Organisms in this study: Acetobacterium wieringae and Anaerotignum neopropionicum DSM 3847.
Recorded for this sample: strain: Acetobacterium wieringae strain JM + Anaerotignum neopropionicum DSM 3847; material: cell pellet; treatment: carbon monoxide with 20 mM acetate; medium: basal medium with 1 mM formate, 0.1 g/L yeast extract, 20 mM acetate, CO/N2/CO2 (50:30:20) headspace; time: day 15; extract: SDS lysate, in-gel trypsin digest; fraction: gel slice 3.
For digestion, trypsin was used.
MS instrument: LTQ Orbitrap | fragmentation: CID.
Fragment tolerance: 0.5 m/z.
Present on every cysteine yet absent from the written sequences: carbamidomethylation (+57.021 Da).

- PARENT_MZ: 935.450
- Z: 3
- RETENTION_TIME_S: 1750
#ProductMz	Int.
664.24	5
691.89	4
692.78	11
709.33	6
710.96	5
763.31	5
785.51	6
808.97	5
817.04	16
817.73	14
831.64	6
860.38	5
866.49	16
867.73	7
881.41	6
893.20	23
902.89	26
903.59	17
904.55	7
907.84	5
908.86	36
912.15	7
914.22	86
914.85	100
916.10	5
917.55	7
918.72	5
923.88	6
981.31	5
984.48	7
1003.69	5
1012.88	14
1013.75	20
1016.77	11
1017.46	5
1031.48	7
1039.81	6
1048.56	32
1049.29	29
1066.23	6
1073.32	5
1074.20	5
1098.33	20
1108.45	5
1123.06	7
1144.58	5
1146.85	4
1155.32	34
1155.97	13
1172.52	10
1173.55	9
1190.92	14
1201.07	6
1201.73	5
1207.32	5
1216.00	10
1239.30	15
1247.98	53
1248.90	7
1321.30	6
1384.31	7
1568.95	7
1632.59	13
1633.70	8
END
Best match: YM(ox)NANVAGVHVPDEM(ox)IAELQADKEK 99%
Monoisotopic mass: 2803.3157 Da; Cleavages seen: 13 of 24; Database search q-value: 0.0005; From protein: Methylenetetrahydrofolate reductase (yitJ, A0A1F2PCV5); Position in protein: 224-248; Organism: Acetobacterium wieringae
Peak identities:
ion	m/z
y9	1031.48
y10 +I	1144.58
y12++ +EM(ox)	710.96
y14 +PD	1632.59
y14++	817.04
y15++ +V	866.49
y17++ +VH	984.48
y18++ +G	1012.88
y19++ +A	1048.56
y20++ +V	1098.33
y21++ +N	1155.32
y22++ +A	1190.92
y23++ +N	1247.98
b6	709.33
b11	1172.52
b13++ +PD	692.78
b22++	1201.07
b7-NH3	763.31
b17-H2O++	914.22
b11 isotope	1173.55
y14 isotope	1633.70